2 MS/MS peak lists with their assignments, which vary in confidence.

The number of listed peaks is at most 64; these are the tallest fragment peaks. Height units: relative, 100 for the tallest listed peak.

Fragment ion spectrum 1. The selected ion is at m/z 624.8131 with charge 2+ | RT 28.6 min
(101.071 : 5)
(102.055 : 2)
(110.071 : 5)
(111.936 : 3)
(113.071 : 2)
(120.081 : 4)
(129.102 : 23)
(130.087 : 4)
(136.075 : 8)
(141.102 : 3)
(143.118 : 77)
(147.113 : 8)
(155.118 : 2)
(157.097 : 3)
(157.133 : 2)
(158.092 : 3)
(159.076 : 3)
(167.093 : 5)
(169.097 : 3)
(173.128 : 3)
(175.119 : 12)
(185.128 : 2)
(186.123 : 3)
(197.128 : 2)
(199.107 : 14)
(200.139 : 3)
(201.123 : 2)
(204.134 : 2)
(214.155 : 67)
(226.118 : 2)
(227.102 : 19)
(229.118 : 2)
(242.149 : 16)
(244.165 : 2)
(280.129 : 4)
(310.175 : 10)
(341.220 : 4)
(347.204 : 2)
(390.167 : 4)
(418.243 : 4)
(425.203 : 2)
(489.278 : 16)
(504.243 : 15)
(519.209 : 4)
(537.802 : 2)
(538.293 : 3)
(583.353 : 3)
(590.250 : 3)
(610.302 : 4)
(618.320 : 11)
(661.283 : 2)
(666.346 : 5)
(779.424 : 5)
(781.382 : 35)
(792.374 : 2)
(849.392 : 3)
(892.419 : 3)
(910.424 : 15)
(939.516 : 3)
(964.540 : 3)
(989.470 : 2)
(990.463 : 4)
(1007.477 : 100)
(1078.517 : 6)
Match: [Carbamidomethyl]-LAPEYEAAATR
Est. probability: 80%
Alternative assignments: something unlisted - 20%
Fragment assignments: y9 1007.477, a1 143.118, a2 214.155, y7 781.382, int. PE 227.102, b2 242.149, y5 489.278, y9²⁺ 504.243, y8 910.424, int. PE-CO 199.107, y1 175.119, y6 618.320, Y immonium 136.075, y10 1078.517, y4 418.243, int. PEYE 519.209, int. PEY 390.167, int. AP 169.097, y1-NH3 158.092, int. AP-CO 141.102, y8-H2O 892.419, int. PEYEA 590.250, int. PEYEAA 661.283, y3 347.204, E immonium 102.055, y9-H2O 989.470

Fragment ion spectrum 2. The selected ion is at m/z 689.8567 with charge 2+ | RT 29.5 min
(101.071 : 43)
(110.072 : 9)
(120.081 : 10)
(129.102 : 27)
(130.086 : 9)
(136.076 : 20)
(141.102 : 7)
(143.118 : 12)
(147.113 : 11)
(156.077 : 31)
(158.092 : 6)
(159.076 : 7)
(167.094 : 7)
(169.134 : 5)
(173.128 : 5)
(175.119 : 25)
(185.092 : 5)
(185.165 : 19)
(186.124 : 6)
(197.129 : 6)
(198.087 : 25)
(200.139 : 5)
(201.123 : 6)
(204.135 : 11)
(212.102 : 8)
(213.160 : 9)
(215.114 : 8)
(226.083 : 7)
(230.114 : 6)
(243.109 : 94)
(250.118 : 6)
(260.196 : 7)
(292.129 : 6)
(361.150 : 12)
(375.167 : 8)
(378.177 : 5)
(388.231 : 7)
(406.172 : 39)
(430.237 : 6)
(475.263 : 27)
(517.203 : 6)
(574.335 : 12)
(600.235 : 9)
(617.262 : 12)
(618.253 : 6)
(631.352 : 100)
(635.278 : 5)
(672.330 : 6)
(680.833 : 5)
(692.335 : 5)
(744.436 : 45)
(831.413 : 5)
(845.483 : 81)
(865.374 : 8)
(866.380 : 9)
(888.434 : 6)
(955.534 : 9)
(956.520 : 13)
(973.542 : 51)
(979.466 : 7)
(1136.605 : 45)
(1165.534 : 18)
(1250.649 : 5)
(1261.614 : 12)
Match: [Carbamidomethyl]-ANYQTIGVSAAAR
Est. probability: 75%
Alternative assignments: something unlisted - 25%
Fragment assignments: y7 631.352, b2 243.109, y9 845.483, y10 973.542, y11 1136.605, y8 744.436, a1 101.071, b3 406.172, y5 475.263, y1 175.119, Y immonium 136.076, y10-NH3 956.520, b5-H2O 617.262, y6 574.335, y10-H2O 955.534, a2 215.114, int. QT-H2O 212.102, b2-NH3 226.083, int. SA 159.076, y4 388.231, b4-NH3 517.203, int. QT 230.114, b5-NH3 618.253, int. YQ 292.129, y1-NH3 158.092, a3 378.177, b5 635.278, y12 1250.649

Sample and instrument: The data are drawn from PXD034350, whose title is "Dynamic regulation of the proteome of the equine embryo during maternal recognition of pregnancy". The sample was prepared from Equus caballus. The study examines how the proteome and transcriptome of the equine embryo change during maternal recognition of pregnancy. Embryos were collected by uterine flushing from mares on days 10 to 13 after ovulation, and proteins were compared mainly between small (≤5 mm) and large (≥7 mm) embryos. The sample: material: embryo (conceptus). The digestion used trypsin. Data were collected with HCD fragmentation on Q Exactive HF.